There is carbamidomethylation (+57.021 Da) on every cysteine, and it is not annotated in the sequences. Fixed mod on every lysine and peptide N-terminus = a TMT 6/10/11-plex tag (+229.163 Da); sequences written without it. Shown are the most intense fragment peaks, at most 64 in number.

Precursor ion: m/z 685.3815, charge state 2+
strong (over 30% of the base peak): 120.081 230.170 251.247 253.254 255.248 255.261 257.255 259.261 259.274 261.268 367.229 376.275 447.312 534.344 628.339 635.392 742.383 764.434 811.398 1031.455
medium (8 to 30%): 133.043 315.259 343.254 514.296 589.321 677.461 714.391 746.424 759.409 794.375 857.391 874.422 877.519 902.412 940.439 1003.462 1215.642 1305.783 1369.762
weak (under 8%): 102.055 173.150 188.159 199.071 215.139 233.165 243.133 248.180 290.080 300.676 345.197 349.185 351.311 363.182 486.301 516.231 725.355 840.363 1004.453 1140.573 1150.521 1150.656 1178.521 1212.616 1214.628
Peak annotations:
- intact tag, 230.17
- a1+, 315.26
- b1+, 343.25
- y1+, 376.28
- b3+, 589.32
- parent+, 1369.76
Plausible peptides: {"LMDYQNK": 0.80}
Precursor neutral mass: 1368.748 Da
Probably mixed in: HFNNCEFLETSAK (3+), giving y2+ 447.31, b2+ 514.30, y3+ 534.34, b3+ 628.34, y4+ 635.39, b4+ 742.38, y5+ 764.43, y6+ 877.52, b5+ 902.41, b6+ 1031.46, b7+ 1178.52

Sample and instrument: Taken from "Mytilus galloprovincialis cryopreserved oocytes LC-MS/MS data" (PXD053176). Source species: Mytilus galloprovincialis. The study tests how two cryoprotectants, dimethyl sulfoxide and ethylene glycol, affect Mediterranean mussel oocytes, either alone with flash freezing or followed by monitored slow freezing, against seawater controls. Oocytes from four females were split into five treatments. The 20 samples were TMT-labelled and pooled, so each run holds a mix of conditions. Sample conditions: material: oocytes; multiplexed conditions: seawater control, DMSO 1.5 M, ethylene glycol 1.5 M, each cryoprotectant with flash freezing or monitored slow freezing; fraction: 5. The peptides come from proteins digested with trypsin. Recorded on LTQ Orbitrap Elite.